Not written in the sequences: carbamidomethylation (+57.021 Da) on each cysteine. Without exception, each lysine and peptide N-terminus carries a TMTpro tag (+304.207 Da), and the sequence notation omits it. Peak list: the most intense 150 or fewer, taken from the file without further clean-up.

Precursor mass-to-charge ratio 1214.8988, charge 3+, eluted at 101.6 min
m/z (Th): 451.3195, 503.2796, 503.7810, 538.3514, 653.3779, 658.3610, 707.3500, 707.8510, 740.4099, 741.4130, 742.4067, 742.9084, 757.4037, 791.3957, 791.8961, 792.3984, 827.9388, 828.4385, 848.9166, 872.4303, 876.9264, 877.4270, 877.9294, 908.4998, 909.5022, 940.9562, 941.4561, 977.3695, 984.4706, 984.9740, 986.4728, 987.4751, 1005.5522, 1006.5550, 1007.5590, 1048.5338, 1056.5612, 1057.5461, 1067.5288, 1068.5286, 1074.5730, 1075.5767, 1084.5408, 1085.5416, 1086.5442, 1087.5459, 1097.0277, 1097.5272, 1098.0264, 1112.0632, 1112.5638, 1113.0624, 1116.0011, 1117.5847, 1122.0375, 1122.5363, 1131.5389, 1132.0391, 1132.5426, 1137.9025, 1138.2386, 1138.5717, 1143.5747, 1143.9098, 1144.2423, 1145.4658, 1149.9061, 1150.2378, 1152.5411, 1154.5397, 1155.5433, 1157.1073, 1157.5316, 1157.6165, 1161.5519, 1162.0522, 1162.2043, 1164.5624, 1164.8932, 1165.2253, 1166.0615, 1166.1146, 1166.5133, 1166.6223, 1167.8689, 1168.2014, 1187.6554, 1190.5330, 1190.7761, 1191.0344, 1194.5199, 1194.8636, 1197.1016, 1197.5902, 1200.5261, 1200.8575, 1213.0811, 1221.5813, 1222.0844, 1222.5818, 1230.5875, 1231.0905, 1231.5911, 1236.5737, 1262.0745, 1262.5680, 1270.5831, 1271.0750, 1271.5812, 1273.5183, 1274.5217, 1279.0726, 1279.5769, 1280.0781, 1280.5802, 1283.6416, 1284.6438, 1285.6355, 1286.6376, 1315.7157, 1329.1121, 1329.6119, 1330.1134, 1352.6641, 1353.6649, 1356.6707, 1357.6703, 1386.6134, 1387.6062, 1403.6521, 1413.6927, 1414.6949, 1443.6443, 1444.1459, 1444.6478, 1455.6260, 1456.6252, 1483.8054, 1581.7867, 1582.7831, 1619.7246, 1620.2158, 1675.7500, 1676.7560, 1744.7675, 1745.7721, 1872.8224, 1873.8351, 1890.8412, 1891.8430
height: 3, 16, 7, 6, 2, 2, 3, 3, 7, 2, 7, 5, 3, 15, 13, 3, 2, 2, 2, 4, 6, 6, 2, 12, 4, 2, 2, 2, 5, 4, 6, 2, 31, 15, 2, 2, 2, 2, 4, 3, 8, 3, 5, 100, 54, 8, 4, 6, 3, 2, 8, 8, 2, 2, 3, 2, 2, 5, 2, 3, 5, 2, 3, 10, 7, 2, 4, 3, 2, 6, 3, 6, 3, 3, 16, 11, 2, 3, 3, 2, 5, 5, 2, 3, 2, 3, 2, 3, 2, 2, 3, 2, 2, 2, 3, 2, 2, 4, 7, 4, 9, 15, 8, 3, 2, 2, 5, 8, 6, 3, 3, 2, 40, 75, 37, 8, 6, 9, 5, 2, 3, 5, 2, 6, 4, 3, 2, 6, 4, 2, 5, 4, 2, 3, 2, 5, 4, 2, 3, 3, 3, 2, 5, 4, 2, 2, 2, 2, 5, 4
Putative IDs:
- TSTYDNVPTS[Phospho]PQSQGNPAGALS[Phospho]PPASDSK [firm, 99%]
Calculated monoisotopic mass: 3641.6785 Da
From protein: Rho GTPase-activating protein 25 (Arhgap25, Q8BYW1)
Position in protein: 500-528
Species: Mus musculus
Neutral mass: 3641.675 Da
Matched peaks: 451.3195 = y1, 503.2796 = y7(2+), 503.7810 = y7(2+) isotope, 538.3514 = y2, 653.3779 = y3, 658.3610 = y11-98(2+), 707.3500 = y11(2+), 707.8510 = y11(2+) isotope, 740.4099 = y4, 741.4130 = y4 isotope, 742.4067 = y13-98(2+), 742.9084 = y13-98(2+) isotope, 757.4037 = b4, 791.3957 = y13(2+), 791.8961 = y13(2+) isotope, 792.3984 = y13(2+) 2nd isotope, 827.9388 = y15-98(2+), 828.4385 = y15-98(2+) isotope, 872.4303 = b5, 876.9264 = y15(2+), 877.4270 = y15(2+) isotope, 877.9294 = y15(2+) 2nd isotope, 908.4998 = y6, 909.5022 = y6 isotope, 940.9562 = y16(2+), 941.4561 = y16(2+) isotope, 984.4706 = y17(2+), 984.9740 = y17(2+) isotope, 986.4728 = b6, 987.4751 = b6 isotope, 1005.5522 = y7, 1006.5550 = y7 isotope, 1007.5590 = y7 2nd isotope, 1057.5461 = a7, 1067.5288 = b7-18, 1068.5286 = b7-18 isotope, 1074.5730 = y8-98, 1075.5767 = y8-98 isotope, 1085.5416 = b7, 1086.5442 = b7 isotope, 1087.5459 = b7 2nd isotope, 1097.0277 = y19(2+), 1097.5272 = y19(2+) isotope, 1098.0264 = y19(2+) 2nd isotope, 1131.5389 = y20-98(2+), 1132.0391 = y20-98(2+) isotope, 1132.5426 = y20-98(2+) 2nd isotope, 1154.5397 = y8-18, 1155.5433 = y8-18 isotope, 1187.6554 = y9-98, 1230.5875 = y22-98(2+), 1231.0905 = y22-98(2+) isotope, 1231.5911 = y22-98(2+) 2nd isotope, 1279.5769 = y22(2+), 1280.0781 = y22(2+) isotope, 1280.5802 = y22(2+) 2nd isotope, 1283.6416 = b9, 1284.6438 = b9 isotope, 1285.6355 = y9, 1286.6376 = y9 isotope, 1315.7157 = y11-98, 1329.1121 = y23(2+), 1329.6119 = y23(2+) isotope, 1330.1134 = y23(2+) 2nd isotope, 1352.6641 = b10-98, 1353.6649 = b10-98 isotope, 1356.6707 = y10, 1357.6703 = y10 isotope, 1413.6927 = y11, 1414.6949 = y11 isotope, 1443.6443 = y25(2+), 1444.1459 = y25(2+) isotope, 1444.6478 = y25(2+) 2nd isotope, 1483.8054 = y13-98, 1581.7867 = y13, 1582.7831 = y13 isotope, 1675.7500 = b12, 1676.7560 = b12 isotope, 1744.7675 = b13-18, 1745.7721 = b13-18 isotope, 1872.8224 = b14-18, 1873.8351 = b14-18 isotope, 1890.8412 = b14, 1891.8430 = b14 isotope

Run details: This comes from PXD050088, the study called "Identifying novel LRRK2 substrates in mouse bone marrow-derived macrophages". The sample under study is from Mus musculus. Protease used: trypsin. Instrument: Orbitrap Eclipse; fragmentation: CID.